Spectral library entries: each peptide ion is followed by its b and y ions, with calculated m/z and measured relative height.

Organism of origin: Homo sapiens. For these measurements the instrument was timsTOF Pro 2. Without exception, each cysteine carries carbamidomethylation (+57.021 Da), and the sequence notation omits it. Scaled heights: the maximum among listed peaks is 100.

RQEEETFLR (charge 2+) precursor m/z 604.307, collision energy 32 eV
[414.210, 100%] "b3"
[923.447, 66%] "y7"
[536.319, 60%] "y4"
[435.271, 59%] "y3"
[672.295, 50%] "b5"
[794.404, 43%] "y6"
[773.342, 42%] "b6"
[1033.495, 41%] "b8"
[1051.505, 38%] "y8"
[920.411, 34%] "b7"
[288.203, 30%] "y2"
[543.252, 9%] "b4"

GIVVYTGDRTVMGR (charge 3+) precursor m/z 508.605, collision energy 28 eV
[627.817, 100%] "y11^2"
[578.282, 69%] "y10^2"
[677.351, 63%] "y12^2"
[360.203, 57%] "y6^2"
[446.227, 44%] "y8^2"
[496.751, 44%] "y9^2"
[581.317, 36%] "b11^2"
[563.297, 34%] "y5"

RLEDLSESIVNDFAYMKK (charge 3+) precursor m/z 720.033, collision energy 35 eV
[714.378, 100%] "b6"
[394.212, 86%] "y6^2"
[406.248, 80%] "y3"
[930.453, 77%] "b8"
[658.339, 74%] "y11^2"
[686.341, 71%] "b12^2"
[722.861, 68%] "y12^2"
[422.214, 67%] "b7^2"
[1115.555, 61%] "y9"
[627.346, 59%] "b5"
[1043.537, 58%] "b9"
[399.235, 53%] "b3"
[514.262, 50%] "b4"
[640.349, 45%] "y5"
[569.312, 44%] "y4"
[571.806, 43%] "b10^2"
[1016.487, 40%] "y8"
[1444.714, 36%] "y12"
[902.444, 33%] "y7"
[1228.639, 31%] "y10"
[1315.672, 29%] "y11"
[787.417, 22%] "y6"
[880.432, 22%] "y15^2"
[508.747, 15%] "y8^2"
[843.421, 7%] "b7"

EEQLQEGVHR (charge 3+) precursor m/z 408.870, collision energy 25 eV
[597.310, 100%] "y5"
[725.369, 45%] "y6"
[468.268, 35%] "y4"
[312.178, 32%] "y2"
[411.246, 16%] "y3"
[259.092, 16%] "b2"
[419.730, 14%] "y7^2"
[483.759, 14%] "y8^2"
[500.235, 12%] "b4"
[838.453, 9%] "y7"

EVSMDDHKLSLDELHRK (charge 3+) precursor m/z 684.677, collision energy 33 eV
[688.394, 100%] "y11^2"
[912.457, 88%] "y15^2"
[1370.626, 63%] "b12"
[685.816, 53%] "b12^2"
[803.421, 52%] "y13^2"
[797.426, 51%] "y6"
[399.217, 47%] "y6^2"
[745.907, 46%] "y12^2"
[341.703, 46%] "y5^2"
[806.880, 43%] "b14^2"
[571.761, 41%] "b10^2"
[628.303, 39%] "b11^2"
[814.304, 38%] "b7"
[455.759, 36%] "y7^2"
[619.864, 36%] "y10^2"
[277.182, 35%] "y4^2"
[440.273, 34%] "y3"
[682.399, 33%] "y5"
[910.510, 33%] "y7"
[1238.722, 32%] "y10"
[997.543, 31%] "y8"
[961.991, 29%] "y16^2"
[953.460, 26%] "b16^2"
[447.191, 22%] "b4"
[1110.627, 22%] "y9"
[677.245, 15%] "b6"
[553.357, 14%] "y4"
[868.941, 5%] "y14^2"

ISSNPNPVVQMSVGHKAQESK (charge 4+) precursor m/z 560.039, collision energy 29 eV
[601.303, 100%] "y11^2"
[665.333, 87%] "y12^2"
[1201.599, 74%] "y11"
[764.401, 64%] "y14^2"
[402.198, 63%] "b4"
[562.283, 59%] "y5"
[613.294, 58%] "b6"
[812.927, 55%] "y15^2"
[363.187, 51%] "y3"
[710.347, 51%] "b7"
[499.251, 48%] "b5"
[442.733, 47%] "y8^2"
[1070.559, 46%] "y10"
[491.246, 43%] "y4"
[873.951, 41%] "b17^2"
[714.867, 41%] "y13^2"
[690.378, 40%] "y6"
[884.458, 40%] "y8"
[908.484, 36%] "b9"
[983.527, 32%] "y9"
[809.415, 31%] "b8"
[827.437, 29%] "y7"
[774.385, 22%] "b15^2"

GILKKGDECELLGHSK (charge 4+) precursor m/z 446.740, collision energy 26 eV
[541.309, 100%] "y5"
[428.225, 59%] "y4"
[421.243, 57%] "b8^2"
[750.877, 33%] "y13^2"
[501.258, 32%] "b9^2"
[356.721, 30%] "b7^2"
[622.782, 30%] "y11^2"
[472.237, 30%] "y8^2"
[783.436, 27%] "y7"
[654.393, 22%] "y6"
[234.145, 22%] "y2"
[371.204, 21%] "y3"
[565.779, 18%] "b10^2"
[597.408, 13%] "b6"
[841.478, 13%] "b8"
[540.387, 10%] "b5"
[1130.551, 10%] "b10"
[712.435, 8%] "b7"

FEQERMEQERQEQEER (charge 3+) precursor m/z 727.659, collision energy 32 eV
[616.287, 100%] "y9^2"
[304.162, 97%] "y2"
[680.808, 90%] "y10^2"
[487.736, 87%] "y7^2"
[939.408, 80%] "b14^2"
[561.263, 67%] "y4"
[682.307, 66%] "b10^2"
[746.328, 63%] "y11^2"
[1003.929, 59%] "b15^2"
[1078.462, 50%] "b8"
[818.364, 42%] "y6"
[1207.505, 37%] "b9"
[950.404, 23%] "b7"

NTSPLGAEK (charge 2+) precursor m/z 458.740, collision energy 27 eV
[614.351, 100%] "y6"
[404.214, 37%] "y4"
[701.383, 33%] "y7"
[517.298, 31%] "y5"
[400.183, 28%] "b4"
[347.193, 23%] "y3"
[276.155, 20%] "y2"
[802.430, 19%] "y8"
[216.098, 16%] "b2"

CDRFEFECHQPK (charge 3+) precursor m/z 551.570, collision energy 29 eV
[708.277, 100%] "b5"
[669.314, 47%] "y5"
[984.388, 42%] "b7"
[509.283, 35%] "y4"
[579.234, 26%] "b4"
[432.166, 24%] "b3"
[798.356, 24%] "y6"
[354.642, 22%] "b5^2"
[705.272, 20%] "b10^2"
[473.216, 19%] "y7^2"
[492.698, 17%] "b7^2"
[335.160, 16%] "y5^2"
[372.224, 16%] "y3"
[746.836, 15%] "y11^2"
[1144.419, 14%] "b8"
[244.166, 14%] "y2"
[428.176, 13%] "b6^2"
[855.345, 10%] "b6"
[611.271, 9%] "y9^2"
[641.242, 9%] "b9^2"
[290.121, 8%] "b4^2"
[945.425, 7%] "y7"
[572.713, 7%] "b8^2"
[399.682, 6%] "y6^2"
[537.737, 6%] "y8^2"
[276.065, 6%] "b2"
[689.322, 5%] "y10^2"
[1281.478, 2%] "b9"
[1074.467, 2%] "y8"
[1221.536, 1%] "y9"